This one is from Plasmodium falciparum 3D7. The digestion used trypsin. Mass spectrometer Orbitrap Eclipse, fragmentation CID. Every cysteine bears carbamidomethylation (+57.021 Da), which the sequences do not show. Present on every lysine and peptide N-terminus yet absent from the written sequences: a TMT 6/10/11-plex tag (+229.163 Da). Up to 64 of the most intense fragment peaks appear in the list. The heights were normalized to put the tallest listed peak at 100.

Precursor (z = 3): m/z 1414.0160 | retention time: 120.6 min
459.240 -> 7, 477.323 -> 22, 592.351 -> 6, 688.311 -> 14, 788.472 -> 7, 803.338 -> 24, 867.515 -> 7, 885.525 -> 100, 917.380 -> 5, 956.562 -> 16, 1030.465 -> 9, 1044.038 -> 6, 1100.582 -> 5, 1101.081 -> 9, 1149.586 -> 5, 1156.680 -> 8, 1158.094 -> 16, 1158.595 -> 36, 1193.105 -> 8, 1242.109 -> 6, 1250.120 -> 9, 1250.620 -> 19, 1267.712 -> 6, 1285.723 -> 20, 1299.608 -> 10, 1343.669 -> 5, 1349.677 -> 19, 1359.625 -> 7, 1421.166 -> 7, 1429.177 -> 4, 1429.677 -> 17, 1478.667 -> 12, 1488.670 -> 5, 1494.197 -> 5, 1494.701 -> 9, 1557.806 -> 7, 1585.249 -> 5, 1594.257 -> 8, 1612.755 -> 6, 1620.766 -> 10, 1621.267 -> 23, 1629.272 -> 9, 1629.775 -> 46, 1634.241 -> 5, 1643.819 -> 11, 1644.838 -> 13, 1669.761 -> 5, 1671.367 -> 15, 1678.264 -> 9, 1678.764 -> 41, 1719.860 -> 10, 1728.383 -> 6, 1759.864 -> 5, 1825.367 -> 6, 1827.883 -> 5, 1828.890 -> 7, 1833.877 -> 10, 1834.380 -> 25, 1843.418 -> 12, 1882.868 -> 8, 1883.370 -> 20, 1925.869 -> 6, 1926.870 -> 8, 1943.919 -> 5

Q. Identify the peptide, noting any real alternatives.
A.
#1 NDNDDNISLEELQKIDS(ph)DENDESLAPPVDTK - confident, 99%

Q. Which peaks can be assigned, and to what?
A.
885.525 → y6
1158.595 → b16++ isotope
1834.380 → y28++
803.338 → b5
477.323 → y2
1285.723 → y10
1250.620 → b18-H3PO4++ isotope
1158.094 → b16++
956.562 → y7
688.311 → b4
1299.608 → y30+++
1678.264 → b25++
1101.081 → b15++ isotope
1250.120 → b18-H3PO4++
1629.272 → b25-H3PO4++
1030.465 → b7
1926.870 → y15 isotope
1156.680 → y9
1359.625 → b10
1828.890 → y15-H3PO4 isotope
867.515 → y6-H2O
459.240 → b2
788.472 → y5
1825.367 → y28-H2O++
1044.038 → b14++
1925.869 → y15
592.351 → y3
1267.712 → y10-H2O
1669.761 → b25-NH3++
917.380 → b6
1634.241 → b24-NH3++
1100.582 → b15++
1488.670 → b11
1149.586 → b16-NH3++
1827.883 → y15-H3PO4
1429.177 → b21-H3PO4++